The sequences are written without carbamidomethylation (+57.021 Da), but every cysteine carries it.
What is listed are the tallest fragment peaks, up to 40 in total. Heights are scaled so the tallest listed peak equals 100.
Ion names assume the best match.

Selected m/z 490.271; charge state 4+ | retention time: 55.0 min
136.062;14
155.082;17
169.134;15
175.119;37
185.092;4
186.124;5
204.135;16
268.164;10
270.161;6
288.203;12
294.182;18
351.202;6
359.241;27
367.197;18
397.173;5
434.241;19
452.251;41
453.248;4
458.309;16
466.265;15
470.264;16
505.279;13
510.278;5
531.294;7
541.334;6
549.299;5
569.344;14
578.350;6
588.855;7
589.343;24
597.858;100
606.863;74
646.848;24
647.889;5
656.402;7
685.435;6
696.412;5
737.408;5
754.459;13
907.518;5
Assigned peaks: 155.08 is b2, 175.12 is y1, 268.16 is b3, 288.20 is y2, 351.20 is b4-H2O, 359.24 is y3, 452.25 is b5-H2O, 458.31 is y4, 470.26 is b5, 549.30 is b6-H2O, 569.34 is y11-H3PO4++, 597.86 is y12-H3PO4++, 646.85 is y12++, 685.44 is y6, 754.46 is y7-H3PO4
Proposed peptide: GPLTTPVGGGIRS[Phospho]LNVALR
Confidence: 55%
Runners-up: GPLTT[Phospho]PVGGGIRSLNVALR (confidence 25%); GPLT[Phospho]TPVGGGIRSLNVALR (confidence 15%)
Localization is not certain.
Measured neutral mass: 1957.055 Da

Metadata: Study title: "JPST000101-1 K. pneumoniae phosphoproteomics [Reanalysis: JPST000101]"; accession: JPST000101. The material is from Klebsiella pneumoniae. Sample conditions: extract: phosphopeptide enrichment. Digest: trypsin. The data come from TripleTOF 5600.